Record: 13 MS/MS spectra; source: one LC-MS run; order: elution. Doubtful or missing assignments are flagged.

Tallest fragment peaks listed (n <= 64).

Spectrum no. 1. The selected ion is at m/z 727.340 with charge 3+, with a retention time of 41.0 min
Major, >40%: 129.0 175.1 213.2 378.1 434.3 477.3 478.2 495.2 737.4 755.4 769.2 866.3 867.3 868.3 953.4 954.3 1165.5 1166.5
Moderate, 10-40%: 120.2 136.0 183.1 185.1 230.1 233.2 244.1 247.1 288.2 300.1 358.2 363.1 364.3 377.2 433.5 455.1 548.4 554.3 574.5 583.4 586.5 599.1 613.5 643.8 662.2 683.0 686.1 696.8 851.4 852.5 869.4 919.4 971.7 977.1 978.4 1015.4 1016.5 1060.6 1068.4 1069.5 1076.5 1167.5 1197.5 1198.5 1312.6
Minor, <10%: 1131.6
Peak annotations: 866.3 (y8+) | 1165.5 (y11+) | 953.4 (y9+) | 755.4 (b6+) | 175.1 (y1+) | 868.3 (b7+) | 867.3 (y8+ M+1) | 769.2 (y7+) | 954.3 (y9+ M+1) | 477.3 (y9++) | 495.2 (b4+) | 378.1 (b6++) | 136.0 (imm Y) | 869.4 (b7+ M+1) | 1068.4 (y10+) | 851.4 (b7-NH3+) | 120.2 (imm F) | 583.4 (y11++) | 1015.4 (b8+) | 1069.5 (y10+ M+1) | 554.3 (y4+) | 1312.6 (y12+)
Putative peptide: QHTQPYIFPDSPGGTSYER [0.98]

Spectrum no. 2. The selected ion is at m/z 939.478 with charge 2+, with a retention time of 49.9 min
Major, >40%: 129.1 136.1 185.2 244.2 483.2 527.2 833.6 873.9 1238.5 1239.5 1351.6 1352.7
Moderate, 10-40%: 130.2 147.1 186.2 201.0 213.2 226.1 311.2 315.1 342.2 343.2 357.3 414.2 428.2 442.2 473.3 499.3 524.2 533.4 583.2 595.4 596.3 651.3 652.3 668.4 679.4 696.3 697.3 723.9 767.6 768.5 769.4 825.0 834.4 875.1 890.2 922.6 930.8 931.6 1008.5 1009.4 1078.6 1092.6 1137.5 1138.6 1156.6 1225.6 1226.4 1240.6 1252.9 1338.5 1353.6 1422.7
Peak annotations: 1238.5 (y11+) | 1239.5 (y11+ M+1) | 527.2 (b5+) | 129.1 (y1-H2O+) | 833.6 (y15++) | 1351.6 (y12+) | 185.2 (a2+) | 1352.7 (y12+ M+1) | 213.2 (b2+) | 1137.5 (y10+) | 1422.7 (y13+) | 499.3 (a5+) | 147.1 (y1+) | 428.2 (a4+) | 342.2 (b3+) | 533.4 (y5+) | 1138.6 (y10+ M+1) | 930.8 (p-H2O++) | 1008.5 (y9+)
Putative peptide: IVENAITEECDKVSSIK [0.99]

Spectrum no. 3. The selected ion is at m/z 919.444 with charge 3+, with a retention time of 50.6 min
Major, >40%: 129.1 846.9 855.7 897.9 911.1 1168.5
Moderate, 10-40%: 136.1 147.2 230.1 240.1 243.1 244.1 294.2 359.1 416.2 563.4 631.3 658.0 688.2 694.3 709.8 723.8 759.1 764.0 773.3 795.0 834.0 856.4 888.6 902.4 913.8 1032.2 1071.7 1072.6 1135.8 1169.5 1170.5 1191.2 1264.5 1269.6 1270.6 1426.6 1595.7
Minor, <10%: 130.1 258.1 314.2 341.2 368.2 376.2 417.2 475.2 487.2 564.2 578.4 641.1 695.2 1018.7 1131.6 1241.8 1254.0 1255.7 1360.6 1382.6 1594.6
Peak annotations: 1168.5 (y10+) | 129.1 (y1-H2O+) | 1169.5 (y10+ M+1) | 244.1 (y2-H2O+ or b4++) | 795.0 (b13++) | 1071.7 (y18++) | 230.1 (b2+) | 1264.5 (y21++) | 416.2 (y4+) | 359.1 (y3+ or b3+) | 913.8 (p-H2O+++) | 147.2 (y1+) | 694.3 (y6+) | 136.1 (imm Y) | 1269.6 (y11+) | 1135.8 (y19++) | 563.4 (y5+) | 1270.6 (y11+ M+1) | 1032.2 (b17++) | 487.2 (b4+) | 417.2 (y4+ M+1) | 695.2 (y6+ M+1)
Putative peptide: TQEQKPEQFQDKTPYTIMFGPDK [0.90]

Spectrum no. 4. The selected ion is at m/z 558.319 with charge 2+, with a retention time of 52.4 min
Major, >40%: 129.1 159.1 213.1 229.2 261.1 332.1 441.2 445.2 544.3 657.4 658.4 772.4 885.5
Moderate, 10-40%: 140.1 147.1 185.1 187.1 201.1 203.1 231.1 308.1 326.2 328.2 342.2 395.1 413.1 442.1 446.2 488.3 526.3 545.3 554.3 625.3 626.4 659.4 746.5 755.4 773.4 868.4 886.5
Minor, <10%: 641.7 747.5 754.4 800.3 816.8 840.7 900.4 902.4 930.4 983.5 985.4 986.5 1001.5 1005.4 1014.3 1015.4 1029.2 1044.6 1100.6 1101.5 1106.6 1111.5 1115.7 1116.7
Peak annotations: 544.3 (y5+) | 441.2 (b4-H2O+) | 445.2 (y4+) | 772.4 (y7+) | 332.1 (y3+) | 129.1 (y1-H2O+) | 261.1 (y2+) | 213.1 (b2-H2O+) | 657.4 (y6+) | 885.5 (y8+) | 545.3 (y5+ M+1) | 773.4 (y7+ M+1) | 326.2 (b3-H2O+) | 147.1 (y1+) | 231.1 (b2+) | 442.1 (b4-H2O+ M+1) | 203.1 (a2+) | 446.2 (y4+ M+1) | 526.3 (y5-H2O+) | 554.3 (b5-H2O+) | 886.5 (y8+ M+1) | 755.4 (y7-NH3+) | 868.4 (y8-NH3+) | 754.4 (y7-H2O+)
Putative peptide: ETLDIVLANK [0.50]; or ETLDLVLANK [0.50]
These differ only by I and L, which have the same mass.

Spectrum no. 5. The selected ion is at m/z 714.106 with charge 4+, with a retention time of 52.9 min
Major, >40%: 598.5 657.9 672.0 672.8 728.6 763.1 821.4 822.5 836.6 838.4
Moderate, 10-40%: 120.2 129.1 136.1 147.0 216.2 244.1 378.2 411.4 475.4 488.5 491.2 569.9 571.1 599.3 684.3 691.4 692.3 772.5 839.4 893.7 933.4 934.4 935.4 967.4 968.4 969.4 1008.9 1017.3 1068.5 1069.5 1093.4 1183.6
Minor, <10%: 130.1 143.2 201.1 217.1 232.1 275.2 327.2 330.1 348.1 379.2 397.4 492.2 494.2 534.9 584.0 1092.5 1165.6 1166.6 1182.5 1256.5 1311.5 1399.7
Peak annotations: 672.0 (b13++) | 728.6 (b14++) | 821.4 (b8+) | 763.1 (b15-H2O++) | 836.6 (b16++) | 598.5 (b12++) | 838.4 (y7+) | 129.1 (a1+ or y1-H2O+) | 893.7 (b17++) | 691.4 (y6+) | 1008.9 (b19++) | 684.3 (b7+) | 136.1 (imm Y) | 839.4 (y7+ M+1) | 967.4 (y8+) | 411.4 (b8++) | 692.3 (y6+ M+1) | 120.2 (imm F) | 569.9 (b11++) | 935.4 (b18-NH3++ or b18-H2O++) | 147.0 (y1+) | 1017.3 (y18++) | 491.2 (y4+) | 378.2 (y3+) | 488.5 (b10++) | 244.1 (b2+) | 1068.5 (y9+) | 216.2 (a2+) | 534.9 (y9++) | 1182.5 (y10+) | 275.2 (y2+) | 1165.6 (y10-NH3+) | 1166.6 (y10-NH3+ M+1) | 1311.5 (y11+)
Putative peptide: RSGAQAIHPGYGFLSENTEFAELCKK [0.99]

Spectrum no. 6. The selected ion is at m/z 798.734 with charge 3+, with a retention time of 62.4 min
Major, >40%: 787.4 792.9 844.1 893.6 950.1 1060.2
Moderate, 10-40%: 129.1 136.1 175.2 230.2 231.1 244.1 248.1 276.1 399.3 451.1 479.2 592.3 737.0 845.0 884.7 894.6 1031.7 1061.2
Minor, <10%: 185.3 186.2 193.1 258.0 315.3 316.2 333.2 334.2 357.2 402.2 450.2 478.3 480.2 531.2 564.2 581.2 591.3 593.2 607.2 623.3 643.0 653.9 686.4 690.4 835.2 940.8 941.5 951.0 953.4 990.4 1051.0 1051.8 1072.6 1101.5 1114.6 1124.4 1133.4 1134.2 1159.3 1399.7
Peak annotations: 893.6 (y16++) | 844.1 (y15++) | 1060.2 (y19++) | 792.9 (p-H2O+++) | 950.1 (y17++) | 787.4 (y14++) | 136.1 (imm Y) | 399.3 (y6++ or y10-H2O+++) | 737.0 (y13++) | 479.2 (b4-NH3+) | 248.1 (a2+) | 592.3 (b5-NH3+) | 1031.7 (y18++) | 276.1 (b2+) | 884.7 (y16-H2O++) | 175.2 (y1+) | 835.2 (y15-H2O++) | 478.3 (b4-H2O+) | 591.3 (b5-H2O+ or b11++) | 333.2 (b3+) | 607.2 (y10++) | 402.2 (y3+) | 686.4 (y12++) | 480.2 (b4-NH3+ M+1) | 315.3 (b3-H2O+) | 643.0 (y11++) | 1051.0 (y19-H2O++) | 593.2 (b5-NH3+ M+1) | 690.4 (b6-H2O+) | 531.2 (y4+)
Putative peptide: QFGYIVLTTSAGIMDHEEARR [0.99]

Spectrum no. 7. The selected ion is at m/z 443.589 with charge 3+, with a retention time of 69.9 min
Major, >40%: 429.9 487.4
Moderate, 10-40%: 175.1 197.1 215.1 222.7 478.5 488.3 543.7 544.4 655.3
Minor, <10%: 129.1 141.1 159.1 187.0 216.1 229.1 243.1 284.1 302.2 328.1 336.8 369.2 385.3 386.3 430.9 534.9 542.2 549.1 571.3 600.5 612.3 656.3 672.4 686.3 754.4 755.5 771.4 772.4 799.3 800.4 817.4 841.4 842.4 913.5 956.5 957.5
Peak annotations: 487.4 (y8++) | 429.9 (y7++) | 222.7 (y3++) | 543.7 (y9++) | 215.1 (a2+) | 175.1 (y1+) | 655.3 (y5-NH3+) | 478.5 (y8-H2O++) | 542.2 (y4-NH3+) | 656.3 (y5-NH3+ M+1) | 336.8 (y5++) | 243.1 (b2+) | 754.4 (y6-NH3+) | 600.5 (y10++) | 534.9 (y9-H2O++) | 672.4 (y5+) | 755.5 (y6-NH3+ M+1) | 771.4 (y6+)
Putative peptide: ELIDSVLDRIR [0.99]

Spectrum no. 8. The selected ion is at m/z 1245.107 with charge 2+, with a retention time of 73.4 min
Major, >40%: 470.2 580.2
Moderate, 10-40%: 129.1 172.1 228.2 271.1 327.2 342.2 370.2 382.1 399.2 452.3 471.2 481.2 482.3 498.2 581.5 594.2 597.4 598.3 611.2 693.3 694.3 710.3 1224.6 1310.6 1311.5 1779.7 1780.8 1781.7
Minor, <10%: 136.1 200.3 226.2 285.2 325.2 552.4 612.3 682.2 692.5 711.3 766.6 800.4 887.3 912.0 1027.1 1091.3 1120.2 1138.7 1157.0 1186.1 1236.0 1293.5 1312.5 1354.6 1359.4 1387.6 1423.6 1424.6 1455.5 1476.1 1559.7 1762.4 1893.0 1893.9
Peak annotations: 470.2 (y4+) | 580.2 (b6-NH3+) | 597.4 (b6+) | 498.2 (b5+) | 481.2 (b5-NH3+) | 1780.8 (y16+ M+1) | 271.1 (b3+) | 693.3 (b7-NH3+) | 1779.7 (y16+) | 471.2 (y4+ M+1) | 710.3 (b7+) | 399.2 (b4+) | 694.3 (b7-NH3+ M+1) | 1224.6 (y11+) | 129.1 (y1-H2O+) | 482.3 (b5-NH3+ M+1) | 172.1 (b2+) | 452.3 (y4-H2O+) | 382.1 (b4-NH3+) | 711.3 (b7+ M+1) | 692.5 (b7-H2O+) | 1236.0 (p-H2O++) | 1893.0 (y17+) | 887.3 (y8+) | 1893.9 (y17+ M+1) | 136.1 (imm Y) | 800.4 (y7+)
Putative peptide: GNVQVVIPDLTESYSSSQDPPEK [0.90]

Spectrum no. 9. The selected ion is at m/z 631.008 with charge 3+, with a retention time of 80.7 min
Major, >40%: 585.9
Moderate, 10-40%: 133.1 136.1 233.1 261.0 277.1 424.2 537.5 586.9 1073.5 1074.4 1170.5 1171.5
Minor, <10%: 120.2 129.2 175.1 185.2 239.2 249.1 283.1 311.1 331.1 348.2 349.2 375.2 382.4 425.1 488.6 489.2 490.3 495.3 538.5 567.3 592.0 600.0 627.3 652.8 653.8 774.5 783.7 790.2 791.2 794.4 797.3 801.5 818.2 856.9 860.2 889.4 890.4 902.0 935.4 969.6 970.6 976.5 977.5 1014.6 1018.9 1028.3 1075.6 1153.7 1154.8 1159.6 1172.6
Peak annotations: 585.9 (y10++) | 233.1 (a2+) | 261.0 (b2+) | 537.5 (y9++) | 136.1 (imm Y) | 1073.5 (y9+) | 1170.5 (y10+) | 1074.4 (y9+ M+1) | 1171.5 (y10+ M+1) | 424.2 (b3+) | 175.1 (y1+) | 375.2 (y3+) | 790.2 (y6+) | 976.5 (y8+) | 627.3 (y5+) | 977.5 (y8+ M+1) | 488.6 (y8++) | 425.1 (b3+ M+1)
Putative peptide: LFYLALPPSVYHDVTR [0.99]

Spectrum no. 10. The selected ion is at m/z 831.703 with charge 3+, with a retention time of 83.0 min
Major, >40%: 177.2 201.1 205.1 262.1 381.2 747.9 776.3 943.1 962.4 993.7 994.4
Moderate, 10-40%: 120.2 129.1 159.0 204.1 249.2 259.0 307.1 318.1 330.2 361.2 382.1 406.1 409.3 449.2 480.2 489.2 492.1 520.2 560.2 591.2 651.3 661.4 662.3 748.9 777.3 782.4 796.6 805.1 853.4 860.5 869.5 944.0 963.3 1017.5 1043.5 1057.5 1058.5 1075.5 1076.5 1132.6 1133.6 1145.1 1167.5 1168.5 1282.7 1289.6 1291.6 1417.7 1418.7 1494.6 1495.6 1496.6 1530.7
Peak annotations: 177.2 (a2+) | 993.7 (y18++) | 262.1 (b3+) | 205.1 (b2+) | 747.9 (y14++) | 943.1 (y17++) | 381.2 (a4+) | 318.1 (y3+) | 805.1 (y15++) | 1495.6 (y14+ M+1) | 869.5 (y16++) | 204.1 (y2+) | 1494.6 (y14+) | 120.2 (imm F) | 860.5 (y16-H2O++) | 651.3 (y6+) | 449.2 (y4+) | 480.2 (a5+) | 520.2 (y5+) | 1167.5 (y11+) | 1168.5 (y11+ M+1) | 129.1 (y1-H2O+) | 853.4 (y8+) | 409.3 (b4+) | 782.4 (y7+) | 1145.1 (y21++) | 1282.7 (y12+) | 591.2 (b6-H2O+)
Putative peptide: GFGFVTFENPDDAKDAMMAMNGK [0.99]

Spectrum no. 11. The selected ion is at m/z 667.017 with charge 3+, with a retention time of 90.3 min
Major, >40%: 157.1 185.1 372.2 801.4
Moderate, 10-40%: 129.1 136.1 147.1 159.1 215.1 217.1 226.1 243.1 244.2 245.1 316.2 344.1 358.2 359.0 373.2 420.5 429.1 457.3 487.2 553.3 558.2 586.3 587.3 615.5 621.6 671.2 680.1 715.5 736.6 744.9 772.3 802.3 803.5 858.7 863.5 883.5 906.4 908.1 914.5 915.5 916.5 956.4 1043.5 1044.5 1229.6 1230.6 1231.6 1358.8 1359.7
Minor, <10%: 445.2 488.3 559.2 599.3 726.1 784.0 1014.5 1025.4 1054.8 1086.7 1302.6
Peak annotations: 157.1 (a2+) | 185.1 (b2+) | 372.2 (y3+) | 801.4 (y7+) | 129.1 (y1-H2O+) | 802.3 (y7+ M+1) | 914.5 (y8+) | 1229.6 (y10+) | 1043.5 (y9+) | 147.1 (y1+) | 373.2 (y3+ M+1) | 159.1 (imm W) | 915.5 (y8+ M+1) | 858.7 (y14++) | 487.2 (y4+) | 586.3 (y5+) | 736.6 (y12++) | 908.1 (y15++) | 680.1 (y11++) | 615.5 (y10++) | 956.4 (b8+)
Putative peptide: ALVDELEWEISQVDPKK [0.99]

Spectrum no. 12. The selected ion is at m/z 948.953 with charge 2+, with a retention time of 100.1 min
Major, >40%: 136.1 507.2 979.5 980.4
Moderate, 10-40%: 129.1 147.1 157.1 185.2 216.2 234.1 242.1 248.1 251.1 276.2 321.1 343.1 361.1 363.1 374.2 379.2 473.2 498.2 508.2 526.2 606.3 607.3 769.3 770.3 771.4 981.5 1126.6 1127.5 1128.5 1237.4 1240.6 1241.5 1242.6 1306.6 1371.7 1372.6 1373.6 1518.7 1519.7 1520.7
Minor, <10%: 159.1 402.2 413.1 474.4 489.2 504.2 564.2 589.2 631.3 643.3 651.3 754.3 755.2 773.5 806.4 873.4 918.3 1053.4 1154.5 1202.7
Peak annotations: 979.5 (y8+) | 980.4 (y8+ M+1) | 507.2 (y4+) | 1126.6 (y9+) | 321.1 (y3+) | 606.3 (y5+) | 361.1 (b3-H2O+) | 1127.5 (y9+ M+1) | 379.2 (b3+) | 1372.6 (b11-H2O+) | 1371.7 (y11+) | 1240.6 (y10+) | 769.3 (y6+) | 216.2 (y2-H2O+) | 129.1 (y1-H2O+) | 526.2 (b4+) | 234.1 (y2+) | 607.3 (y5+ M+1) | 1519.7 (y12+ M+1) | 251.1 (b2+) | 1518.7 (y12+) | 498.2 (a4+) | 147.1 (y1+) | 1128.5 (b9+) | 754.3 (b6-NH3+) | 159.1 (imm W) | 489.2 (y4-H2O+) | 918.3 (b7+) | 589.2 (y5-NH3+)
Putative peptide: YSQFMNFPIYVWSSK [0.99]

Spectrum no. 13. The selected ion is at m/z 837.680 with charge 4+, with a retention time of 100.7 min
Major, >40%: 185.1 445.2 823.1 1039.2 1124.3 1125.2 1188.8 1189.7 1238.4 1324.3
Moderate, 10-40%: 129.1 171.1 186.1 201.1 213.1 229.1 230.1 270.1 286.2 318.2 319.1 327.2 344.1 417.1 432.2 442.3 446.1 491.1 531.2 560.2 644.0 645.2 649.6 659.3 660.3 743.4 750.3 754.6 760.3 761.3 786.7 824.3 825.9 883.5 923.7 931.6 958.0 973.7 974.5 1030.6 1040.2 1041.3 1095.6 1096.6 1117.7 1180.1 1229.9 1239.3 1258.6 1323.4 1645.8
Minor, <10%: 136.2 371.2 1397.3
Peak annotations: 1238.4 (y24++) | 185.1 (a2+) | 1188.8 (y23++ or y12+) | 1124.3 (y22++) | 1039.2 (y20++) | 445.2 (y5+) | 823.1 (y16++) | 973.7 (y19++) | 213.1 (b2+) | 1323.4 (y26++) | 825.9 (y24+++) | 1095.6 (y21++) | 129.1 (y1-H2O+) | 327.2 (b3+) | 1117.7 (y11+) | 760.3 (y8+ or b7+) | 743.4 (y8-NH3+ or b7-NH3+) | 560.2 (y6+) | 649.6 (y19+++) | 645.2 (y13++) | 754.6 (y15++) | 442.3 (b4+) | 446.1 (y5+ M+1) | 931.6 (y27+++) | 659.3 (y7+) | 371.2 (y4-NH3+)
Putative peptide: VINDNFGIVEGLMTTVHAFTATQKTVDGPSGK [0.99]

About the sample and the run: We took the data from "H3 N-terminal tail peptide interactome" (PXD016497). The analysed material came from Xenopus laevis. For digestion, trypsin was used. The mass spectrometer used was Orbitrap Fusion, with HCD as the fragmentation method. Fragment masses are of low resolution, good to about 0.5 m/z.